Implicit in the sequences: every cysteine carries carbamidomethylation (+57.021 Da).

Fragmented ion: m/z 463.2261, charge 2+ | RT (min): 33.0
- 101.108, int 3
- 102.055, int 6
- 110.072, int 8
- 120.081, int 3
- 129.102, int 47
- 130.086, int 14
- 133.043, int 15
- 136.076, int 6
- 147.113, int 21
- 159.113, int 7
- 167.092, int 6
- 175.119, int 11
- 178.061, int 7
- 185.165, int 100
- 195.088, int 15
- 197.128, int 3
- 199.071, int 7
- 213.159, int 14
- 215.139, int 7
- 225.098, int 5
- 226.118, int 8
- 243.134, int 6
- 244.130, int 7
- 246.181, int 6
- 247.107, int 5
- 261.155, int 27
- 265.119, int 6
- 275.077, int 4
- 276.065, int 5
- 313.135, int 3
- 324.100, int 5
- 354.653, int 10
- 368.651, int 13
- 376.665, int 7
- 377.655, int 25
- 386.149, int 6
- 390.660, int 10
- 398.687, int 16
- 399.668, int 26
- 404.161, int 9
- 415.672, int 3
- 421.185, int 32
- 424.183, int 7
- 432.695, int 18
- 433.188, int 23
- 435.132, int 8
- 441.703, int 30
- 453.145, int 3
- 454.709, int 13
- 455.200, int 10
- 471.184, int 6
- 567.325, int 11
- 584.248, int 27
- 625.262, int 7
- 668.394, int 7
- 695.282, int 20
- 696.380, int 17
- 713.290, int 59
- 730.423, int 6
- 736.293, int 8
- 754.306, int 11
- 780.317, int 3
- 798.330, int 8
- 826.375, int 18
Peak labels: [(185.17, "a2"), (713.29, "y5"), (129.10, "y1-H2O"), (421.19, "y3"), (584.25, "y4"), (261.16, "y2"), (147.11, "y1"), (695.28, "y5-H2O"), (826.38, "y6"), (133.04, "Imm-C(cam)"), (213.16, "b2"), (130.09, "y1-NH3"), (454.71, "parent-NH3²⁺"), (404.16, "y3-NH3"), (435.13, "int EYC-H2O"), (244.13, "y2-NH3"), (215.14, "int IE-CO"), (102.06, "Imm-E"), (243.13, "int IE"), (136.08, "Imm-Y"), (324.10, "int YC"), (453.15, "int EYC"), (101.11, "Imm-K")]
Top candidate: VIEYCNK (99%)
PTMs: only the fixed ones | Calculated monoisotopic mass: 924.4375 Da | Mass error: +0.2 ppm | Matched intensity: 54% | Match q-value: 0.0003 | Measured neutral mass: 924.438 Da | Order taken from the database: none

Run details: Digestion enzyme: trypsin. Source instrument: Q Exactive.